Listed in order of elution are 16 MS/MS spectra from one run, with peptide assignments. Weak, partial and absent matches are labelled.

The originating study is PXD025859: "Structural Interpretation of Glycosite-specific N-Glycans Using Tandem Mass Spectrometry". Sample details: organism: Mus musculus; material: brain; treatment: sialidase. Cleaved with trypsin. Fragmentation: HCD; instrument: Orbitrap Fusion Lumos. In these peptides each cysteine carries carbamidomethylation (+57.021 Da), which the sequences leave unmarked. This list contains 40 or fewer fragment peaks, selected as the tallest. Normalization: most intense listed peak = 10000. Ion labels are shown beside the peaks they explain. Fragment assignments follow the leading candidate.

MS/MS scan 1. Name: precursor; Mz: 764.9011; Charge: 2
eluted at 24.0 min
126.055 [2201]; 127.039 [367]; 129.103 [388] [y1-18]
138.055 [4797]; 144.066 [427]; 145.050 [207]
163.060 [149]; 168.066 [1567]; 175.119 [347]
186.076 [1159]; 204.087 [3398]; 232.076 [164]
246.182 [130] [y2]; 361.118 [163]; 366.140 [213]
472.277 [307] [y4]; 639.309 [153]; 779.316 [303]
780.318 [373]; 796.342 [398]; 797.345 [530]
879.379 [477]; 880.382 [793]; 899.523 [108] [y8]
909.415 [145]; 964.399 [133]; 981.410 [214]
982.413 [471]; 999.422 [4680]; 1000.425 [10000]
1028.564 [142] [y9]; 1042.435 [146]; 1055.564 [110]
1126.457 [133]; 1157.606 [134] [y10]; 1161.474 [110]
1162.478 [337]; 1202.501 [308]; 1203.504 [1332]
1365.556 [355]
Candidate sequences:
* ENKEEAEVKPEVK	0.85

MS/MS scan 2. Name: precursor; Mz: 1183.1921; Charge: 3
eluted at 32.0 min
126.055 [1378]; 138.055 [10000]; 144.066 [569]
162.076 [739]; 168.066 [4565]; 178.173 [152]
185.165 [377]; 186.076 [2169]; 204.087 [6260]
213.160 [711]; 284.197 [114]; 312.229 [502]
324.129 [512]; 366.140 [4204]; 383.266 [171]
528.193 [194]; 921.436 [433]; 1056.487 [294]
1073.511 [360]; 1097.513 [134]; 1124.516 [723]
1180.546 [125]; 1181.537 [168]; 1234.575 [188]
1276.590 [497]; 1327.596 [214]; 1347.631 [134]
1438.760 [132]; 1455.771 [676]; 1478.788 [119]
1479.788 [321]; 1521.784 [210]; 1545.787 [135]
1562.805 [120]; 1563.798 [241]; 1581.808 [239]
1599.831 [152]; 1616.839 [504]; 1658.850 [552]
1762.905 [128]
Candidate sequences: unassigned

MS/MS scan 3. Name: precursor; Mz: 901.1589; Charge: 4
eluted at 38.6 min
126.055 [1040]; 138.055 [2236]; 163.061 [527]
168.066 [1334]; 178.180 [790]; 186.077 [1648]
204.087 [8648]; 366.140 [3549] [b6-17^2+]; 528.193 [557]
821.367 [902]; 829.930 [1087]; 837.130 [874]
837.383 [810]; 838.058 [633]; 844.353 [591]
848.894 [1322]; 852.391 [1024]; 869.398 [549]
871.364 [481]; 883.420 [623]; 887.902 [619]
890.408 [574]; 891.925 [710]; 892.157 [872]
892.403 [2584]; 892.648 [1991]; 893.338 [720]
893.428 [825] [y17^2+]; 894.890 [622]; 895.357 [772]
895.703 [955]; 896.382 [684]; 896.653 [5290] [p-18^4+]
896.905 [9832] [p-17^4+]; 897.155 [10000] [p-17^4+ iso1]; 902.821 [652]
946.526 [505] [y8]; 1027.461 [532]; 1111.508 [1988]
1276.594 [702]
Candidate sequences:
* EQ[Deamidated]HQHSDLDSNQTHSAGTMTSSSSTTNIDDLKK	0.15
* EQHQHSDLDSNQ[Deamidated]THSAGTMTSSSSTTNIDDLKK	0.15
* EQHQ[Deamidated]HSDLDSNQTHSAGTMTSSSSTTNIDDLKK	0.15
* EQHQHSDLDSN[Deamidated]QTHSAGTMTSSSSTTNIDDLKK	0.10

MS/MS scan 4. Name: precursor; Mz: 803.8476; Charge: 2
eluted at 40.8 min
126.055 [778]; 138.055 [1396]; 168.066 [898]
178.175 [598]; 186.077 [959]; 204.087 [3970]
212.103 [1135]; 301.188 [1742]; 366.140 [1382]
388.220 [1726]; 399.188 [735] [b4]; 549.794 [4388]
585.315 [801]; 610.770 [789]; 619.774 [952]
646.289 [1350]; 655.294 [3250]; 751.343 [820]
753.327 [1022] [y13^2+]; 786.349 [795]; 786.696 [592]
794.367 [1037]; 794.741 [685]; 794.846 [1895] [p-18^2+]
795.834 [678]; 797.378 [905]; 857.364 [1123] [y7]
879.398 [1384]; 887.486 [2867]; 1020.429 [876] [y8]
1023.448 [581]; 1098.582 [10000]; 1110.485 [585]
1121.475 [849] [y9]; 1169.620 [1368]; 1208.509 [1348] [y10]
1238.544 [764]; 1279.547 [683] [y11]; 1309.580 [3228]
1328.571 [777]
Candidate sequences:
* TPQ[Deamidated]ASTYSYETSDR	0.85

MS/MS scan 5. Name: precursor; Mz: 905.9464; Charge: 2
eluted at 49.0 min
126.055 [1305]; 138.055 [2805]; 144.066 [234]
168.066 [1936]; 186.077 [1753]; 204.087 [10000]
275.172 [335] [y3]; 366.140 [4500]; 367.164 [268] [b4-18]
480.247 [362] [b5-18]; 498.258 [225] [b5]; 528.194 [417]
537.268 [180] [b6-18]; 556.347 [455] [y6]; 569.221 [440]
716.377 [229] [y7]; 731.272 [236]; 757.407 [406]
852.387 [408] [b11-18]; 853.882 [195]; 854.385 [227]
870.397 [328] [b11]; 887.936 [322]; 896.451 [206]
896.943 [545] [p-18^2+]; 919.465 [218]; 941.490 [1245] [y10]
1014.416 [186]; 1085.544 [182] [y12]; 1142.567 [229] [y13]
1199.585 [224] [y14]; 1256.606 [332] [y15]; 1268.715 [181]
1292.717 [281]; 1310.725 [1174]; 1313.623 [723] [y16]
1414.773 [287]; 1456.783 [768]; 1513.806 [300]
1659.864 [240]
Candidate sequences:
* EPSALGGGGGSPGACPALGAK	0.90

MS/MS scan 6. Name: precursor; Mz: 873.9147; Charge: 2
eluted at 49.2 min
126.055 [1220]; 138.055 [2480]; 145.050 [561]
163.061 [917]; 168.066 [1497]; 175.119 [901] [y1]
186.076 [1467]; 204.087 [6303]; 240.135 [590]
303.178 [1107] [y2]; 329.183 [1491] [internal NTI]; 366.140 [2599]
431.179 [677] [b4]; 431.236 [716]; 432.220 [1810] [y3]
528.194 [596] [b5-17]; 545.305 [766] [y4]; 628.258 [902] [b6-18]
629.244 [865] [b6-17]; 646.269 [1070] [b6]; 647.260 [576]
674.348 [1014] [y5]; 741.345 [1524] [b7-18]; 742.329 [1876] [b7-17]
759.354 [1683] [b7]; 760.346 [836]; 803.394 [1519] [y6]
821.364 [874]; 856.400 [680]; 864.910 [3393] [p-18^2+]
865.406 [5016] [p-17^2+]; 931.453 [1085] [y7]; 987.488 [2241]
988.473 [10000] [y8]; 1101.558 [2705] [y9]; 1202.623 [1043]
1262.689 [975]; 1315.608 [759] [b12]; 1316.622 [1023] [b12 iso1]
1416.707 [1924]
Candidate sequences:
* LSDDNTIGQEEIQ[Deamidated]QR	0.95

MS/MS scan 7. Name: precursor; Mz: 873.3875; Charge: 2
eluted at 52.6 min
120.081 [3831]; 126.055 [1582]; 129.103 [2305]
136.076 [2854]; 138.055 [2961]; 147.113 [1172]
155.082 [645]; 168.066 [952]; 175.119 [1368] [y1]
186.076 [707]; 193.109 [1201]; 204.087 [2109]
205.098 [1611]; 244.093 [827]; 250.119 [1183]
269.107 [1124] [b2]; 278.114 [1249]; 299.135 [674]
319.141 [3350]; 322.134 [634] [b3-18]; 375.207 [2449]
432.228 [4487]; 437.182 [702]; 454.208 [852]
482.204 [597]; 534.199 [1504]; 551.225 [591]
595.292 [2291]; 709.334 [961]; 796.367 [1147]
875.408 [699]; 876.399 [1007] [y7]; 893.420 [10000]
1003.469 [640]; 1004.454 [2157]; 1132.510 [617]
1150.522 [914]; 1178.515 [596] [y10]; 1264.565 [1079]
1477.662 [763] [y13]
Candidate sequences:
* HMALDMGNEIDTQ[Deamidated]NR	0.35
* HMALDMGNEIDTQN[Deamidated]R	0.25
* HMALDMGN[Deamidated]EIDTQNR	0.15

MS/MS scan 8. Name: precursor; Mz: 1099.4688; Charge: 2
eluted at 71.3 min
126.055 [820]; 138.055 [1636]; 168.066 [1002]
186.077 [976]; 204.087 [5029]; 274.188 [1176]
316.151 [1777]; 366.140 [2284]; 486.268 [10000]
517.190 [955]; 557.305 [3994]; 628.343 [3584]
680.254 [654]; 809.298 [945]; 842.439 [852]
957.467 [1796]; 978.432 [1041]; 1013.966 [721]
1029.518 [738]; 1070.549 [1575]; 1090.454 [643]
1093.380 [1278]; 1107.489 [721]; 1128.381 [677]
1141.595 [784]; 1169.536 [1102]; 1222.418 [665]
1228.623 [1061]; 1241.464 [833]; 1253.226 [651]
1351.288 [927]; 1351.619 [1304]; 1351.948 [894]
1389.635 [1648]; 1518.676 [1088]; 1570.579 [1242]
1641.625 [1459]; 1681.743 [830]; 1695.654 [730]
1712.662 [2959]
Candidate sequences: not identified

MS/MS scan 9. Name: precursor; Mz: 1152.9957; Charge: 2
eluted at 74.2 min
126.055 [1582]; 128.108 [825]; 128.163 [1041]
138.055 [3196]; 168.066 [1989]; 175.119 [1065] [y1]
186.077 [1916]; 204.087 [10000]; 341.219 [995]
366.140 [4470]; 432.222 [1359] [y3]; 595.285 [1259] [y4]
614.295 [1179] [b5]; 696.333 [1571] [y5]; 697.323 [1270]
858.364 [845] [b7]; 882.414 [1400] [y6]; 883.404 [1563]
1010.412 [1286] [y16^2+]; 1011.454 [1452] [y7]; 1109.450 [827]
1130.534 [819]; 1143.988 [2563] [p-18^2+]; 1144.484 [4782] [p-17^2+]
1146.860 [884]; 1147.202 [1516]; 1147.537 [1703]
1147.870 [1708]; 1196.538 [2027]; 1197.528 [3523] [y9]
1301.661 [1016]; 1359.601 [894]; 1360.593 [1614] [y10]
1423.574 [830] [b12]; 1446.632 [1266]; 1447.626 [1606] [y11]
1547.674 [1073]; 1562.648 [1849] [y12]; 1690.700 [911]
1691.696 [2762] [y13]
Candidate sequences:
* WVNDVEDSYGQ[Deamidated]Q[Deamidated]WTYEQR	0.80

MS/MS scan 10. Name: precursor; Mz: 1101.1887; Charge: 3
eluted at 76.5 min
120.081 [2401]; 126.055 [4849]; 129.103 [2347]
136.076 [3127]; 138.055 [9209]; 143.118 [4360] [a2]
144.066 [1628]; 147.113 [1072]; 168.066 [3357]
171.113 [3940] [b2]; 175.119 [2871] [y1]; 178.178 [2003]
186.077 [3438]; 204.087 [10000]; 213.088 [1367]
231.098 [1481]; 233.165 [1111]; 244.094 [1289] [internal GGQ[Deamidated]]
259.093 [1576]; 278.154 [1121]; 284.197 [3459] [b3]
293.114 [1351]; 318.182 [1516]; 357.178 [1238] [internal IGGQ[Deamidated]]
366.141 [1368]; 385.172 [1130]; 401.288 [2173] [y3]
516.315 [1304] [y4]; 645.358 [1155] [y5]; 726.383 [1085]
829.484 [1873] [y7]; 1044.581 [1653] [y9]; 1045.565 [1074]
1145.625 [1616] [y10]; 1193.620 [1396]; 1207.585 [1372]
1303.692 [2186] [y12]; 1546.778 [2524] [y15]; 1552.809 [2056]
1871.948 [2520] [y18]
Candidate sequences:
* AVLASM[Oxidation]DNENMHTPDIGGQ[Deamidated]GTTSQAIQ[Deamidated]DIIR	0.50
* AVLASMDNENM[Oxidation]HTPDIGGQ[Deamidated]GTTSQAIQ[Deamidated]DIIR	0.35

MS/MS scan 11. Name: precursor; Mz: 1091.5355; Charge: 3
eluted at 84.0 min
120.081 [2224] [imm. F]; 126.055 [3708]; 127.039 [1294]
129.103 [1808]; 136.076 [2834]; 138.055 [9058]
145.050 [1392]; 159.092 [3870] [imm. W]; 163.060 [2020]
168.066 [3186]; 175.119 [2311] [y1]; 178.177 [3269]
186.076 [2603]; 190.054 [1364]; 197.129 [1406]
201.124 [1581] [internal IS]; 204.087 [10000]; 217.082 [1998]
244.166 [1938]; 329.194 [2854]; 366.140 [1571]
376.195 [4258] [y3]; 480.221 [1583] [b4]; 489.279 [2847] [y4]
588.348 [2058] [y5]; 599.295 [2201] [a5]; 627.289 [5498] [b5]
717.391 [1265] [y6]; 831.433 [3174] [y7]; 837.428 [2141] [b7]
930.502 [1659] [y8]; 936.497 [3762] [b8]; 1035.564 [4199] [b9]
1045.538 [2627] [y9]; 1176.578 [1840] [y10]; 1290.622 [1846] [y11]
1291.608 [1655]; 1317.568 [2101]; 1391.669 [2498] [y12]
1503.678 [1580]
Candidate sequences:
* LNDHFPLVVWQTGSGTQTNMN[Deamidated]VNEVISNR picked at isotope +1	0.75
* LNDHFPLVVWQTGSGTQ[Deamidated]TNMN[Deamidated]VNEVISNR	0.05
* LNDHFPLVVWQ[Deamidated]TGSGTQTNMN[Deamidated]VNEVISNR	0.05

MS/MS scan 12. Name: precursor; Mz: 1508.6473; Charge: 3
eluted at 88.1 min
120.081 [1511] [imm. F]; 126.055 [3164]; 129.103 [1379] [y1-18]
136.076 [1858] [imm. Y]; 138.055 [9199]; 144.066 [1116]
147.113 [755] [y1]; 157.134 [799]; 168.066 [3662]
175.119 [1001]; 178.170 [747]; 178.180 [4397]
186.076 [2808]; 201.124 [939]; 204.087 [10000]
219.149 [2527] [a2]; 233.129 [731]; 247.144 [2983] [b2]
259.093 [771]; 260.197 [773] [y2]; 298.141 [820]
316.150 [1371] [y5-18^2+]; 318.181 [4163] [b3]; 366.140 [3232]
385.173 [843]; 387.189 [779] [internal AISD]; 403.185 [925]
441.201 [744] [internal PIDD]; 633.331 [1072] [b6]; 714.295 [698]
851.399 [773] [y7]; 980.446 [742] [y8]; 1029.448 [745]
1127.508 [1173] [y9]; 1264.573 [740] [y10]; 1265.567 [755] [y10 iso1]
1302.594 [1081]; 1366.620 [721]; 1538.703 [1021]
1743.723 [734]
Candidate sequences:
* FVAISDLYEPIDDGSESQ[Deamidated]VFCSCSYDATTHFETTCNDIK picked at isotope +1	0.55

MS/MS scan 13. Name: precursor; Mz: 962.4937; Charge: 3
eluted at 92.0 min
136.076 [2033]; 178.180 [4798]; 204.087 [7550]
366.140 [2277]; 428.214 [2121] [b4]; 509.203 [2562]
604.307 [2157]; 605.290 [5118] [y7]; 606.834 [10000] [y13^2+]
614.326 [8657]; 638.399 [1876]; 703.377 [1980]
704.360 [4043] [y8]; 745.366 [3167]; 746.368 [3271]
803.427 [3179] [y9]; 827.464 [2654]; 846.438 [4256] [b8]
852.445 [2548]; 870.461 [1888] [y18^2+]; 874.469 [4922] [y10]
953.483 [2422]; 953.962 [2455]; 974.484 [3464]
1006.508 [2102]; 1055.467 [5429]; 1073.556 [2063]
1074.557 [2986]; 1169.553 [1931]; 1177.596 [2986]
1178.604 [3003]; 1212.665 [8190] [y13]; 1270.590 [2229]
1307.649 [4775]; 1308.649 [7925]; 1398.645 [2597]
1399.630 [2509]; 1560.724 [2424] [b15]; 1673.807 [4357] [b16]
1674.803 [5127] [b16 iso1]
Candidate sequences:
* LQDAFSAIGQ[Deamidated]NADLDLPQIAVVGGQ[Deamidated]SAGK	0.50
* LQDAFSAIGQN[Deamidated]ADLDLPQIAVVGGQ[Deamidated]SAGK	0.35

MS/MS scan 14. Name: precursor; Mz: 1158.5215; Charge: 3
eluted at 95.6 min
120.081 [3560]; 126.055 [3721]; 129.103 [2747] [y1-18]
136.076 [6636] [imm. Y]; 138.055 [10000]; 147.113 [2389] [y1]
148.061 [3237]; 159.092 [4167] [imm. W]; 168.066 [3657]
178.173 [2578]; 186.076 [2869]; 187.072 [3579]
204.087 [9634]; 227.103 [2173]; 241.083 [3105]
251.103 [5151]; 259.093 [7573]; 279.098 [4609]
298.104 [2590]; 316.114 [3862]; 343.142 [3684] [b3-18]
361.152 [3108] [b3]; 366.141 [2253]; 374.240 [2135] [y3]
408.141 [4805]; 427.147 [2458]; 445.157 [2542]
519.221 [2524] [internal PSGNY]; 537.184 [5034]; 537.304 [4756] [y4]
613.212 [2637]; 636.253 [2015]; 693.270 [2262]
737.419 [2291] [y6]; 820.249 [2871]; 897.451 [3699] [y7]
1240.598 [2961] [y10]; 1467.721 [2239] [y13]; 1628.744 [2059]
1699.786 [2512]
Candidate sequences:
* SSWVMTCAYAPSGNYVACGGLDN[Deamidated]ICSIYNLK picked at isotope +1	0.85

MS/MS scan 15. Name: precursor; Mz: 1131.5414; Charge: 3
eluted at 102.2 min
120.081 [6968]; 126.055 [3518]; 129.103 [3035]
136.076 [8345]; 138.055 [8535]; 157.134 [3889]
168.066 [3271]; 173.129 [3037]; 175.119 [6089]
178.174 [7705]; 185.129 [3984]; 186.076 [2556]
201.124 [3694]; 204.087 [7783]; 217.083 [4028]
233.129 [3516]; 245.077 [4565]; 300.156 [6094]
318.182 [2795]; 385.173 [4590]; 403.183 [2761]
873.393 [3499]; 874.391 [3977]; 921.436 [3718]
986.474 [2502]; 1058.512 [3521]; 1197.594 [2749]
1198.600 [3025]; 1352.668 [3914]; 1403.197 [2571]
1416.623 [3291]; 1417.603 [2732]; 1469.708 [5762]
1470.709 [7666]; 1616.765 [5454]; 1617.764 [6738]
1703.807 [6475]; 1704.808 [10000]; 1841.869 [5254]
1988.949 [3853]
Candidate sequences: no peptide assigned

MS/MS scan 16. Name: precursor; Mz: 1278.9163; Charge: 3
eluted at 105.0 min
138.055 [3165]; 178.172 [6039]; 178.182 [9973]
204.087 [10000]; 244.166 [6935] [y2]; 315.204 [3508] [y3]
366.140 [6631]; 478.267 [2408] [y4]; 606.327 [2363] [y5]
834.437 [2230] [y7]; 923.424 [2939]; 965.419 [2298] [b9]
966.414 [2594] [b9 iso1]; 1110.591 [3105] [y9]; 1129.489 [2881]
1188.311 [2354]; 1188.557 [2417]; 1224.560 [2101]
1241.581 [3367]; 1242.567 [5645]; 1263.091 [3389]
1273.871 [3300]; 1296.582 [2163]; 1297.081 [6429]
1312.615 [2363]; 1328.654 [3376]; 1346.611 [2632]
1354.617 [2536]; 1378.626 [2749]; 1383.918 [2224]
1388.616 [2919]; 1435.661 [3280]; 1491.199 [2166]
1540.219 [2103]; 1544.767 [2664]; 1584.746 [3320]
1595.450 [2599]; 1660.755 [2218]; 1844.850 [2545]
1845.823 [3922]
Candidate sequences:
* SIQYTDAGEYVCTASNTIGQDSQSM[Oxidation]YLEVQYAPK picked at isotope +1	0.20
* SIQ[Deamidated]YTDAGEYVCTASNTIGQDSQSM[Oxidation]YLEVQYAPK	0.15
* SIQYTDAGEYVCTASNTIGQDSQ[Deamidated]SM[Oxidation]YLEVQYAPK	0.10
* SIQYTDAGEYVCTASNTIGQ[Deamidated]DSQSM[Oxidation]YLEVQYAPK	0.05